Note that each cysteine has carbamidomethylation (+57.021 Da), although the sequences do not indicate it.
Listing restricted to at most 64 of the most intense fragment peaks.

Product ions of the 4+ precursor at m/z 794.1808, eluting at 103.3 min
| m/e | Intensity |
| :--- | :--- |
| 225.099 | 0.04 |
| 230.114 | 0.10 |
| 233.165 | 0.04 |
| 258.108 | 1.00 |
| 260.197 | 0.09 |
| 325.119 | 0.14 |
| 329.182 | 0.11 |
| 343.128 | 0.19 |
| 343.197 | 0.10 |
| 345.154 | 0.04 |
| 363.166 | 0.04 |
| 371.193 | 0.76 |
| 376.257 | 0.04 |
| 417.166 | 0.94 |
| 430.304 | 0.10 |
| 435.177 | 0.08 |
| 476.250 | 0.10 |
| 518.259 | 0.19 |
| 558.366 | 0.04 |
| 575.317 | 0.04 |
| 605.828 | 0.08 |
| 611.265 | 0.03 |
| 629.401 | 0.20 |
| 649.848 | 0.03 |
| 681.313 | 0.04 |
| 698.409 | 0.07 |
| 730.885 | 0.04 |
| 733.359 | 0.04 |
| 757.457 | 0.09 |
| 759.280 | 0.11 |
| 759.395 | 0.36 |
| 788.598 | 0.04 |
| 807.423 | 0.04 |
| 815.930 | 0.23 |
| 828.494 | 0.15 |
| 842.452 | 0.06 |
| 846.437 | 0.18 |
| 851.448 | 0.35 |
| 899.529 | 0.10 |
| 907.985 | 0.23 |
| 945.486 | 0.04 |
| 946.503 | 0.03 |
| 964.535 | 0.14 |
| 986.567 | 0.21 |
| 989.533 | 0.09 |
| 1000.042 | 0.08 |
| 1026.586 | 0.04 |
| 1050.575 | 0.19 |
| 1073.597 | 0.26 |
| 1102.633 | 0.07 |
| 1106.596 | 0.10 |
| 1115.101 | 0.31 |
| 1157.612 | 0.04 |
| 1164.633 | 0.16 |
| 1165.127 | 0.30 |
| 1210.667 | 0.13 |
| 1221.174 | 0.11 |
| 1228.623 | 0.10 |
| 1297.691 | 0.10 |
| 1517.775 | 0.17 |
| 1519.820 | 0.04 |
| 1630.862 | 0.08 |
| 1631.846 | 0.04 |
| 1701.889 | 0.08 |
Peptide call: [Carbamyl]-DVLFSQLVETALLALGYSHSSAAQAQGIIK
Estimated probability: 99%
Could also be: none in contention
Elemental formula: C142H229N37O45; Calculated monoisotopic mass: 3172.6768 Da; Organism: Homo sapiens; Precursor neutral mass: 3172.694 Da; Order not fixed by the main ion series: D1-V2, S5-Q6, G27-I28, I29-K30
What each peak is:
225.099 → int(SH)
230.114 → a2
258.108 → b2
260.197 → y2
329.182 → int(SQL)
343.197 → a3
345.154 → int(FSQ-H2O)
363.166 → int(FSQ)
371.193 → b3
430.304 → y4
476.250 → int(LFSQ)
518.259 → b4
558.366 → y5
605.828 → y12++
629.401 → y6
730.885 → y14++
733.359 → b6
757.457 → y7
759.395 → y15++
807.423 → y16-NH3++
815.930 → y16++
828.494 → y8
842.452 → y17-H2O++
846.437 → b7
851.448 → y17++
899.529 → y9
907.985 → y18++
964.535 → y19++
986.567 → y10
1000.042 → y20++
1050.575 → y21++
1073.597 → y11
1106.596 → y22-NH3++
1115.101 → y22++
1164.633 → y23++
1165.127 → y23++ isotope
1210.667 → y12
1221.174 → y24++
1228.623 → b11-H2O
1297.691 → y13
1517.775 → y15
1630.862 → y16
1701.889 → y17

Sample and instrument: Taxon: Homo sapiens. Conditions of this sample: strain: U2OS; treatment: hydroxyurea; time: 2 h; extract: His10-SUMO-2 conjugate purification (denaturing). Protein digestion was performed with trypsin. How were the ions fragmented? By HCD.